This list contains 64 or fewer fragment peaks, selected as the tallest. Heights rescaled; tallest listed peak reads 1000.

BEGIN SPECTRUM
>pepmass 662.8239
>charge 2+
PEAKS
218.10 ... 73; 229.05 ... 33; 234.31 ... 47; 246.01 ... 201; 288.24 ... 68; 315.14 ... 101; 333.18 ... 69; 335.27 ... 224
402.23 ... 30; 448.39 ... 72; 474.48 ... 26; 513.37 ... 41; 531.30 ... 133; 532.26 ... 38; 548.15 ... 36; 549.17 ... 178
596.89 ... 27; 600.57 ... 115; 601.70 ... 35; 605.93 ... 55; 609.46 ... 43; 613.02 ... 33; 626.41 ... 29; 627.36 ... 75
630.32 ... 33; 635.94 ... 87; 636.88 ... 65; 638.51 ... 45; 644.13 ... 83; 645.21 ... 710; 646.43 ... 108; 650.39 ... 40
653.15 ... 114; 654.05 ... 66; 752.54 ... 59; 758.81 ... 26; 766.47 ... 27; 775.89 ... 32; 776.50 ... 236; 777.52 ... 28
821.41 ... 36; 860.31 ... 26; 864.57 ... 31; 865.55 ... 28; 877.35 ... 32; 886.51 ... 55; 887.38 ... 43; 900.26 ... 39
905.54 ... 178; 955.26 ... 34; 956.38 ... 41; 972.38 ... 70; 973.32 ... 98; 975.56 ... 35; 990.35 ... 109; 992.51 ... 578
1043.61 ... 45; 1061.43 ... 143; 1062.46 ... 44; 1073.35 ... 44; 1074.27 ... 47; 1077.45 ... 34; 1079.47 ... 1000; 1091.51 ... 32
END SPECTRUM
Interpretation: NMSSELNTLTSK 99%
Calculated mass: 1323.6340 Da
Cleavages seen: 7 of 11
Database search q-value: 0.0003
Measured neutral mass: 1323.633 Da
Order not shown by the fragments: N1-M2, L6-T8, S11-K12
Annotation: 234.31 y2, 335.27 y3, 448.39 y4, 776.50 y7, 905.54 y8, 992.51 y9, 1079.47 y10, 246.01 b2, 333.18 b3, 549.17 b5, 877.35 b8, 990.35 b9, 1091.51 b10, 975.56 y9-NH3, 1061.43 y10-H2O, 229.05 b2-NH3, 315.14 b3-H2O, 402.23 b4-H2O, 644.13 b6-H2O, 645.21 b6-NH3, 860.31 b8-NH3, 972.38 b9-H2O, 973.32 b9-NH3, 218.10 a2, 531.30 b5-H2O or y5-H2O, 777.52 y7 iso1

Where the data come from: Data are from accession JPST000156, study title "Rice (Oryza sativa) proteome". Derived from Oryza sativa. Sample details: material: undifferentiated cultured cells; extract: tryptic digest. The peptides result from digestion with trypsin. Mass spectrometer: LTQ Orbitrap. Fragment tolerance: 0.5 m/z.